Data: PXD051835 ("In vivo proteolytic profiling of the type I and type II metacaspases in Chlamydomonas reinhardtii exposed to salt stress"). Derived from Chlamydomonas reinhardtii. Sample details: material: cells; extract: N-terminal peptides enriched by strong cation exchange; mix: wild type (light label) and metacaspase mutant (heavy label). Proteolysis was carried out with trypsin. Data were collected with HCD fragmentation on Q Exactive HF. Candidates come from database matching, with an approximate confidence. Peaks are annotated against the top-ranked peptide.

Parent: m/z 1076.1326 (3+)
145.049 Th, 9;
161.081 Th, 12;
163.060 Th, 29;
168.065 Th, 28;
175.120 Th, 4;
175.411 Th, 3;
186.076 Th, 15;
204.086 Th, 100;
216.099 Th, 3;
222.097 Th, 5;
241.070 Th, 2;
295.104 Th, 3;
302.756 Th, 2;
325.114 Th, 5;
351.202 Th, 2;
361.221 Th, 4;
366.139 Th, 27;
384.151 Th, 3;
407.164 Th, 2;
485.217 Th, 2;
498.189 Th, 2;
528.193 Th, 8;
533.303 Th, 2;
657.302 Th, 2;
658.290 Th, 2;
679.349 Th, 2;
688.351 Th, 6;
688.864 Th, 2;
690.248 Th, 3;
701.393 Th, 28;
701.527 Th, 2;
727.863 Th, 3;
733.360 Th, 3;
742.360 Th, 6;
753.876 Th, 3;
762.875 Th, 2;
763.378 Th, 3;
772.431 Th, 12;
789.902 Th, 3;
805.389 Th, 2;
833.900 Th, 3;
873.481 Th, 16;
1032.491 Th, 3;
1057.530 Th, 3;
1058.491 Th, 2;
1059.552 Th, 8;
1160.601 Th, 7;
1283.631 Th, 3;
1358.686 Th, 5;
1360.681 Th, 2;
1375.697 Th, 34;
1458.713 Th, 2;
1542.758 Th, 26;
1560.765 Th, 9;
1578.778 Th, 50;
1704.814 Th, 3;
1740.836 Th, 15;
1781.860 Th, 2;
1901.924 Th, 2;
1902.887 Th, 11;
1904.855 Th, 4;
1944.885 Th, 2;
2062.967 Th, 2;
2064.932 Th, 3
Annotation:
168.065,ox HexNAc-2H2O
175.120,y1+
186.076,ox HexNAc-H2O
204.086,ox HexNAc
216.099,b2+
351.202,y7++
366.139,ox HexHexNAc
485.217,b4-H2O+
528.193,ox Hex2HexNAc
533.303,y5+
657.302,b6-H2O+
658.290,b6-NH3+
688.351,Y0++
701.393,y7+
772.431,y8+
789.902,Y1++
873.481,y9+
1059.552,y10+
1160.601,y11+
1375.697,Y0+
1578.778,Y1+
1781.860,Y2+
Peptide candidates:
#1 NTTWTAPAGTTVR with an N-glycan of about 1851 Da, composition not settled [90%]